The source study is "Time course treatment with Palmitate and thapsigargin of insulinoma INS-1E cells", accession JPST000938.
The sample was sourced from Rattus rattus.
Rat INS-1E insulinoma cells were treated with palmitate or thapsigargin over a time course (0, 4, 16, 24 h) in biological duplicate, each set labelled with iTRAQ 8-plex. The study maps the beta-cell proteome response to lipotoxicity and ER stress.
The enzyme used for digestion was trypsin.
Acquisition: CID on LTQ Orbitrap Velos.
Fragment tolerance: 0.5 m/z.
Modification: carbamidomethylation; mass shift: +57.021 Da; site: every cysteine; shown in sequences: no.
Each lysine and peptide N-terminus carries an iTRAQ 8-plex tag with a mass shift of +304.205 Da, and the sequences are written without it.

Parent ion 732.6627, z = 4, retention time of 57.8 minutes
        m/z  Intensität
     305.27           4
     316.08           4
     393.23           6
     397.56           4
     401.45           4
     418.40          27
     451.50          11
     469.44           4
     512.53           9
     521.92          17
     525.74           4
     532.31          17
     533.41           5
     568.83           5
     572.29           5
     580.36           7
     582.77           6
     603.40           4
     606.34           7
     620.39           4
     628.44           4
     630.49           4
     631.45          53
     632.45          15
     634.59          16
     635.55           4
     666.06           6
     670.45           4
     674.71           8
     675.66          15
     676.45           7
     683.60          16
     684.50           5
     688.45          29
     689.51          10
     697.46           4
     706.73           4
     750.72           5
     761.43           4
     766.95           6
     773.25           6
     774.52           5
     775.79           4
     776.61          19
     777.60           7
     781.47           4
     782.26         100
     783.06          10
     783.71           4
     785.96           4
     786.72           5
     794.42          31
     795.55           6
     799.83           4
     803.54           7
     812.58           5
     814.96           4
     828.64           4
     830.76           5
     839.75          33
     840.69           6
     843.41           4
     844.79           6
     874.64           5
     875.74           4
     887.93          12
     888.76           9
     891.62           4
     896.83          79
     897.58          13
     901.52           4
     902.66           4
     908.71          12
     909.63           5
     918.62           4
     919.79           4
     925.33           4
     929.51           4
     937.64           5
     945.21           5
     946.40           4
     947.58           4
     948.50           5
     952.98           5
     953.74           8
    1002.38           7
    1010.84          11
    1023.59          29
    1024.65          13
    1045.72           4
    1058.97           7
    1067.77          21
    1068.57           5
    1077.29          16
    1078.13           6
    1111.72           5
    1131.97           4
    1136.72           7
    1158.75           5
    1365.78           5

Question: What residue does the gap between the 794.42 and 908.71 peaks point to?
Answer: Gap: 114.29 | Match: asparagine (N) | Residue mass: 114.04

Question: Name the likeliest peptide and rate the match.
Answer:
  INVYNDLNDPVVRPLGSENLLLR: almost certain

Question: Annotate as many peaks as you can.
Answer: 401.45 y3, 628.44 y5, 901.52 y8, 451.50 y8(2+), 1111.72 y10, 634.59 y11(2+), 782.26 y14(2+), 521.92 y14(3+), 839.75 y15(2+), 896.83 y16(2+), 1010.84 y18(2+), 1067.77 y19(2+), 418.40 b1, 532.31 b2, 631.45 b3, 794.42 b4, 908.71 b5, 1023.59 b6, 512.53 b6(2+), 1136.72 b7, 1365.78 b9, 776.61 b4-H2O, 1077.29 b17-H2O(2+), 533.41 b2 13C, 632.45 b3 13C, 777.60 b4-H2O 13C, 795.55 b4 13C, 909.63 b5 13C, 1024.65 b6 13C

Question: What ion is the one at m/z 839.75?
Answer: That's y15(2+) at m/z 839.75, in other words the last 15 residues (DPVVRPLGSENLLLR), charge 2+.

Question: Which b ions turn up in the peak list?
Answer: b1, b2, b3, b4, b5, b6, b7 and b9.